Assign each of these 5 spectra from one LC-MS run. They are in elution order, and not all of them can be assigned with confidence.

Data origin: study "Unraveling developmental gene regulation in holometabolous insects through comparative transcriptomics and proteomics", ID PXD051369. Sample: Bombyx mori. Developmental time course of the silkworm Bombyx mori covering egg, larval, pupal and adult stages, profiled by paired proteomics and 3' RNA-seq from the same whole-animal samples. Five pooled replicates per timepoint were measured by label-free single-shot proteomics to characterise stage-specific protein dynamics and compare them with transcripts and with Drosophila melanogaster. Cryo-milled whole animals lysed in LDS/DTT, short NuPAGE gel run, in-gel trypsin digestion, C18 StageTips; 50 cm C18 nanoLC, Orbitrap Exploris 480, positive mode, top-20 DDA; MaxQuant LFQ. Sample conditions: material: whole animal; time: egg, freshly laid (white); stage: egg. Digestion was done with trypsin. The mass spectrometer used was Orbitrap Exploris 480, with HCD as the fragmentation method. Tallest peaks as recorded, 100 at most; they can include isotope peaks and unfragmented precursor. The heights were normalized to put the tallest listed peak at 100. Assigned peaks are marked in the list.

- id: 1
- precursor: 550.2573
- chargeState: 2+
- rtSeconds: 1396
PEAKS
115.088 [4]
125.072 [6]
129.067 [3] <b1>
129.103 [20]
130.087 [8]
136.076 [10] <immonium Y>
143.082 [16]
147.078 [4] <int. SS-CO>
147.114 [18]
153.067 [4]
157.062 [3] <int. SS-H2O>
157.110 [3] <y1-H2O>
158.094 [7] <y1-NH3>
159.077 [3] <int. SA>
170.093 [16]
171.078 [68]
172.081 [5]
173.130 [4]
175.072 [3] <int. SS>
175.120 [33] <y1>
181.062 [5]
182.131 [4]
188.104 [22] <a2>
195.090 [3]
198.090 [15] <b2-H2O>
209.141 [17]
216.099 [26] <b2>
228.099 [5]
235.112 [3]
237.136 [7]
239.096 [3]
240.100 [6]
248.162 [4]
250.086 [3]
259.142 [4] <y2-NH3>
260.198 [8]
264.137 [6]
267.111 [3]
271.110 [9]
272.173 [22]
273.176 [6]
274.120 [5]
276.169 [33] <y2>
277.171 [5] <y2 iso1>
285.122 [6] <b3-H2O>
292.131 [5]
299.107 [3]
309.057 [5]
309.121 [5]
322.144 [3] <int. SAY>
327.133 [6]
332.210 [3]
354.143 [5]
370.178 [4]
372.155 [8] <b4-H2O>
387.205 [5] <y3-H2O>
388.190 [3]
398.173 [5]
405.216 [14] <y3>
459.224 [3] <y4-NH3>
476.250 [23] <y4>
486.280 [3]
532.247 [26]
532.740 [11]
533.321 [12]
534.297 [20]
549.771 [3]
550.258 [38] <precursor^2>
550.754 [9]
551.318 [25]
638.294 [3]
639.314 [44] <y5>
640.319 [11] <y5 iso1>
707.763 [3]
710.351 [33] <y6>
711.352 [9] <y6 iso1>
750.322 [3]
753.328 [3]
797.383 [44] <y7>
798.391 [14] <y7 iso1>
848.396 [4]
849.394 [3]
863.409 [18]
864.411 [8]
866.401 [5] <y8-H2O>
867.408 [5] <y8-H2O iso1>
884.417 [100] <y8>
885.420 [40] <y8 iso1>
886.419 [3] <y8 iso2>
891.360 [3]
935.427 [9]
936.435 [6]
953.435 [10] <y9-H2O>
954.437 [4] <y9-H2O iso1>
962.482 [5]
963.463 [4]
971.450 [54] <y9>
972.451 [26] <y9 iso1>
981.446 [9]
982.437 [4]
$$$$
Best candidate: [Carbamidomethyl]-ASSSAYAETR - 85%
Modifications: carbamidomethylation on the N-terminus
Order taken from the database: none

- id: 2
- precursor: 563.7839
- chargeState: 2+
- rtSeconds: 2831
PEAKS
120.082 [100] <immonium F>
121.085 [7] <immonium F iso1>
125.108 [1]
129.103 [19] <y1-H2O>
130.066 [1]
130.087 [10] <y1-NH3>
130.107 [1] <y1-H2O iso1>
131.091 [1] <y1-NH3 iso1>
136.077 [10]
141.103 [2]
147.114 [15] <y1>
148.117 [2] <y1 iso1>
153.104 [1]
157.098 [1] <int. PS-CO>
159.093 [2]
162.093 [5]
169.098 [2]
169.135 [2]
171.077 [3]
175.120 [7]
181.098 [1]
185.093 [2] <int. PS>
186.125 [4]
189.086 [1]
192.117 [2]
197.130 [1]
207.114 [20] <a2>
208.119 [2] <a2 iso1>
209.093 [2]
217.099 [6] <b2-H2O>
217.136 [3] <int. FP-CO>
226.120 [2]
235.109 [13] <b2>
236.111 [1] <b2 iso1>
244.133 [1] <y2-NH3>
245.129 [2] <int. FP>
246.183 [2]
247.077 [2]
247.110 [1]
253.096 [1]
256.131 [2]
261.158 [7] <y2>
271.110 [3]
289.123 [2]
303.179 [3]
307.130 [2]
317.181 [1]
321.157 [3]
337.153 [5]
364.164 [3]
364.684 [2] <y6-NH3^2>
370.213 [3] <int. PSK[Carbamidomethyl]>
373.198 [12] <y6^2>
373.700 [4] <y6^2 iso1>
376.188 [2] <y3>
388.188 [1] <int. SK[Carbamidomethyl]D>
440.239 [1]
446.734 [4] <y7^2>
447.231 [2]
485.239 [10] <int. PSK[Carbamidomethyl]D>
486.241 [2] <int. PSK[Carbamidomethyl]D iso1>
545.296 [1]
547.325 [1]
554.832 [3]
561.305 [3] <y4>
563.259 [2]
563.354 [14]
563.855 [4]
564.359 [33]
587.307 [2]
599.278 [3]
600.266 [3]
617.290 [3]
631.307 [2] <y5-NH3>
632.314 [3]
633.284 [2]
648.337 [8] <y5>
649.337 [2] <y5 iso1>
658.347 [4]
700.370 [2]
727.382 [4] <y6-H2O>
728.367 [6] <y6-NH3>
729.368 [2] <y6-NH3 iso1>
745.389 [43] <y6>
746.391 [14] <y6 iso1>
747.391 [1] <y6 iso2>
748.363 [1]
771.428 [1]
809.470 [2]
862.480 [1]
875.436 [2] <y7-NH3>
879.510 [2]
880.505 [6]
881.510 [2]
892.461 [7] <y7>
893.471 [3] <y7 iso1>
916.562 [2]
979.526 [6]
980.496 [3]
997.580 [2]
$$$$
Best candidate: FSFPSK[Carbamidomethyl]DNK - 75%

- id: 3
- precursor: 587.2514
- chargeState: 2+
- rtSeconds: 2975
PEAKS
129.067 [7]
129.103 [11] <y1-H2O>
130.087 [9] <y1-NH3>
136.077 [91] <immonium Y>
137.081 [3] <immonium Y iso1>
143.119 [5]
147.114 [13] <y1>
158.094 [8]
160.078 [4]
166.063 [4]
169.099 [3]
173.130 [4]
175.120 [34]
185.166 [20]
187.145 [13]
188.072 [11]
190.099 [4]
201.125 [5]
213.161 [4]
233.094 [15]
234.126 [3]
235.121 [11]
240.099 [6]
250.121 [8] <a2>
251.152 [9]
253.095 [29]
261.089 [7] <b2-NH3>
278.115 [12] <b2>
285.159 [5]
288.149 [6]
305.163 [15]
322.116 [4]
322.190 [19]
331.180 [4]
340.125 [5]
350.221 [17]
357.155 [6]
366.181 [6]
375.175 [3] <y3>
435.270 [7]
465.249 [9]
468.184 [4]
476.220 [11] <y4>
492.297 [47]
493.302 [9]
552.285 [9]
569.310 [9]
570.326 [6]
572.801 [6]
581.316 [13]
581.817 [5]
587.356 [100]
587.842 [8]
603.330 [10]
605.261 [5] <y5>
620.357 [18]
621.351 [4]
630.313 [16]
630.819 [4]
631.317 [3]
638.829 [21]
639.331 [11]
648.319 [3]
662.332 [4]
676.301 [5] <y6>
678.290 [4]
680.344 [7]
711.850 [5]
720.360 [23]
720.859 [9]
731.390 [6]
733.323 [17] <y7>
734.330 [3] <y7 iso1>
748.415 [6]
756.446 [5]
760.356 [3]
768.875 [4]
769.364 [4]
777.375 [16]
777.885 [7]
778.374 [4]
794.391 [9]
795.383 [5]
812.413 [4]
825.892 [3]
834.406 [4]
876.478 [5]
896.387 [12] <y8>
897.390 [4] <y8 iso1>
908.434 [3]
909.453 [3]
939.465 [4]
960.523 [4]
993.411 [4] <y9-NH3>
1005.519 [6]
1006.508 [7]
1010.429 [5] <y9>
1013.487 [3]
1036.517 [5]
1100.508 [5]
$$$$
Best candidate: YNYGAETN[Ammonia-loss]MK - 70%

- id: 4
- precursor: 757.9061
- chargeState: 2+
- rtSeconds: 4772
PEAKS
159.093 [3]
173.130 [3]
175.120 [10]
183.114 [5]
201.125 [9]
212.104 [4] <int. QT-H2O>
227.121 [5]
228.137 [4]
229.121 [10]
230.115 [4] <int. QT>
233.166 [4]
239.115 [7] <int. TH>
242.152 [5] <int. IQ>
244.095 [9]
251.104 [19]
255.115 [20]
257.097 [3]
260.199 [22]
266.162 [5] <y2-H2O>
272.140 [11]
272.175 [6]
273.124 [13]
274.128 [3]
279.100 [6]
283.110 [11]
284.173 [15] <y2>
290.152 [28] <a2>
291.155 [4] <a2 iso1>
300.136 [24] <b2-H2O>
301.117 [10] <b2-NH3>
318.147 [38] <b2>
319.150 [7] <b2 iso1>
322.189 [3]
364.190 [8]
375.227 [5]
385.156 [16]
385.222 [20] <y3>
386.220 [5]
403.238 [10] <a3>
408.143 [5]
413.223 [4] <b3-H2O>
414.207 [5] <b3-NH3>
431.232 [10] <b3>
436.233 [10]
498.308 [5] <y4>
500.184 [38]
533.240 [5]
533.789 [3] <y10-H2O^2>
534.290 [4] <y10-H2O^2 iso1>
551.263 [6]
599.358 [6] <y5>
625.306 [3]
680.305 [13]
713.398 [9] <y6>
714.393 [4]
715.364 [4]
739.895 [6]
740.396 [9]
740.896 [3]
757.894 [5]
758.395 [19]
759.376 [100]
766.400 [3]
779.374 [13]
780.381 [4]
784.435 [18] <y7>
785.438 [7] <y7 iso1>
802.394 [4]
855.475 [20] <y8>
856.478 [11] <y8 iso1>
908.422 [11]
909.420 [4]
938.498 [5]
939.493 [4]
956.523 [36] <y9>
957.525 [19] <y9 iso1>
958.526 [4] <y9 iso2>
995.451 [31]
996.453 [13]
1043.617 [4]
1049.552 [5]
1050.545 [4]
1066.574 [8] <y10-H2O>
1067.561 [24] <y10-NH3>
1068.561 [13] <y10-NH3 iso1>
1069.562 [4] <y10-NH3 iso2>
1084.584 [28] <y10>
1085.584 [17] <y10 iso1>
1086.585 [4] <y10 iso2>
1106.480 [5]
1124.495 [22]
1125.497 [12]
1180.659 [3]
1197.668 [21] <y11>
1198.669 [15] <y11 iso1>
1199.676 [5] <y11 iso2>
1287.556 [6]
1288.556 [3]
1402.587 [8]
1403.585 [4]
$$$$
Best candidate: [Acetyl]-QFIQTAANTITHK - 75%

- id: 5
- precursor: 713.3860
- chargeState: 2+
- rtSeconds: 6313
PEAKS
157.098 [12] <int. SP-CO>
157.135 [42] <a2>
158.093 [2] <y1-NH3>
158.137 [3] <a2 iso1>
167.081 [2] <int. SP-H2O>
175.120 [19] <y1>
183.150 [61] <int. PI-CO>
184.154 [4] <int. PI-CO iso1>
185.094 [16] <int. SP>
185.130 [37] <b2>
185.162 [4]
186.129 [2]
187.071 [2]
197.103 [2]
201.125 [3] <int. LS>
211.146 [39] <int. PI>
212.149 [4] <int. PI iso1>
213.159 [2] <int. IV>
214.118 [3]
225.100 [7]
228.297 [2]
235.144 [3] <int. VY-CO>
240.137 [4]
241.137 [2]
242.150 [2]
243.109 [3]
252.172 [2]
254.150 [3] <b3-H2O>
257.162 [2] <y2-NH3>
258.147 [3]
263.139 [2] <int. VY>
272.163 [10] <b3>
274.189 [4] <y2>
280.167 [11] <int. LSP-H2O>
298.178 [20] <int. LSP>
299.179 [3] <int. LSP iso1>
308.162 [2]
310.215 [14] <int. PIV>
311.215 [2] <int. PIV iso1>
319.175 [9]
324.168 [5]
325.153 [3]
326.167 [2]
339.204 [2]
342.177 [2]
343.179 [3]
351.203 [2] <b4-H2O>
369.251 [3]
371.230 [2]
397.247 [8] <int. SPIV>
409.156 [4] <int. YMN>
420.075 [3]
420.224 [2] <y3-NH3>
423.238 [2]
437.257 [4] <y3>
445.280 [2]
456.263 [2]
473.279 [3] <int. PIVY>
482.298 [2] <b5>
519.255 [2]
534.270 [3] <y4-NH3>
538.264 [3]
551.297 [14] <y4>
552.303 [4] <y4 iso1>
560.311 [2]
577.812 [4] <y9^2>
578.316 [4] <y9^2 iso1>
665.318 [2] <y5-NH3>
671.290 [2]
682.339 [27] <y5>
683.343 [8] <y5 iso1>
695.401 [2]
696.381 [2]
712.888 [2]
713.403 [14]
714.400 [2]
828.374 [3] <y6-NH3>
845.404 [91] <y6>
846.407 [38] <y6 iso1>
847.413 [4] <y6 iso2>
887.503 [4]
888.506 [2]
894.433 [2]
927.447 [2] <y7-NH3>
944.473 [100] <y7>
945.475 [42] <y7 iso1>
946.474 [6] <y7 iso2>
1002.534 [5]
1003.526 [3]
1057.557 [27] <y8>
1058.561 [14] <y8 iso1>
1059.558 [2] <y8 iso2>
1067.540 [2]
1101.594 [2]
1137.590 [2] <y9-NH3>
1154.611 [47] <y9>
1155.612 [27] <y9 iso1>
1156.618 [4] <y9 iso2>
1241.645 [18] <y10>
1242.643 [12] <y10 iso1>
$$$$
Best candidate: ALSPIVYMNYVR - 99%
Modifications: none
Specificity: one end was not made by the enzyme
Order taken from the database: A1-L2